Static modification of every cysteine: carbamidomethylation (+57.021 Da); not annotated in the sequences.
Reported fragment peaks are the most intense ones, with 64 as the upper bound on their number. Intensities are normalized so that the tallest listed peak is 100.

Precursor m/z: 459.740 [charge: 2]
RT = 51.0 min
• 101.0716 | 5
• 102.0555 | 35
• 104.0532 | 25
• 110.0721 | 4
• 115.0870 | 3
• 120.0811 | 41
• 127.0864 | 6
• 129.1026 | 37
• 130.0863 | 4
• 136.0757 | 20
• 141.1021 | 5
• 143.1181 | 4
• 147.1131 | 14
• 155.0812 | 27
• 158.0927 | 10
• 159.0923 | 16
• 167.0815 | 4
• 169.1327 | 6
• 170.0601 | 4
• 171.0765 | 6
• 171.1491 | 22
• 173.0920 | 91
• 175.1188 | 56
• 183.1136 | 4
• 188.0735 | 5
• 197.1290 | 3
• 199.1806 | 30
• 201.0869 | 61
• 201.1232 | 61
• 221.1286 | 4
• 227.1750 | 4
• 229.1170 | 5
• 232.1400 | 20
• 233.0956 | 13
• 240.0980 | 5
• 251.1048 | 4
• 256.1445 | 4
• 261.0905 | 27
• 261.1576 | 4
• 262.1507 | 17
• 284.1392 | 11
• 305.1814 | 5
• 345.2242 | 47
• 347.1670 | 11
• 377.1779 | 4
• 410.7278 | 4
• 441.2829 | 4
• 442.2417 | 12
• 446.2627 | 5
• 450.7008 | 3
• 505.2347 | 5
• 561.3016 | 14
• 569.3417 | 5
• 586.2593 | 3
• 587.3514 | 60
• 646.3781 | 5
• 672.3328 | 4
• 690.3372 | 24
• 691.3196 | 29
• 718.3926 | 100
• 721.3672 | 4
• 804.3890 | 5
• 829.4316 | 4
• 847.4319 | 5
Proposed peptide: AEMELGLR, probability 0.99
Molecular formula: C38H67N11O13S; Explained intensity: 49%; Bond coverage: 5 of 7; From protein: Hexokinase-1 (HK1, P19367); Location: 493-500; Organism: Homo sapiens; Order not fixed by the main ion series: E4-L5, G6-L7
Explained peaks: 102.06 immonium E, 104.05 immonium M, 158.09 y1-NH3, 173.09 a2, 175.12 y1, 201.09 b2, 233.10 int. EM-CO, 261.09 int. EM, 345.22 y3, 441.28 y4-NH3, 569.34 y5-H2O, 587.35 y5, 718.39 y6, 847.43 y7

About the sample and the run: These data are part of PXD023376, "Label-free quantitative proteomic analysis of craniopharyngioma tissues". The sample material stems from Homo sapiens. Sample conditions: material: tumor tissue; clinical group: papillary craniopharyngioma. Protease for the digest: trypsin. Mass spectrometer Q Exactive Plus, fragmentation HCD.